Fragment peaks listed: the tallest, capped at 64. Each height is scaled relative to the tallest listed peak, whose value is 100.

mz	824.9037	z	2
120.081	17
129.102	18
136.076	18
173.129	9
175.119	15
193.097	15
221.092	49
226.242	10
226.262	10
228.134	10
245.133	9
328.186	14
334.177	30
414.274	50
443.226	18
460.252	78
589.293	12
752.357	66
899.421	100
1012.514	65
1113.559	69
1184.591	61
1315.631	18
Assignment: GYLMATLFYEPSTR
ID confidence: 99%
Modified residues: none
Chemical formula: C76H113N17O22S
Neutral mass: 1647.793 Da
Order not shown by the fragments: G1-Y2, P11-T13
Ion assignments: 120.081 = imm(F) | 136.076 = imm(Y) | 175.119 = y1 | 193.097 = a2 | 221.092 = b2 | 245.133 = internal-LM | 334.177 = b3 | 443.226 = y4-17 | 460.252 = y4 | 589.293 = y5 | 752.357 = y6 | 899.421 = y7 | 1012.514 = y8 | 1113.559 = y9 | 1184.591 = y10 | 1315.631 = y11

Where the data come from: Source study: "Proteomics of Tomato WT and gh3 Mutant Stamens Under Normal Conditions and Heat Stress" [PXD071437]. The sample analysed here came from Solanum lycopersicum. Stamens ground, lysed in SDT buffer, FASP tryptic digestion, nano-UPLC coupled to Q Exactive Plus orbitrap mass spectrometer. Conditions of this sample: strain: Micro-Tom; material: stamens from 10 mm floral buds. Digestion was done with trypsin.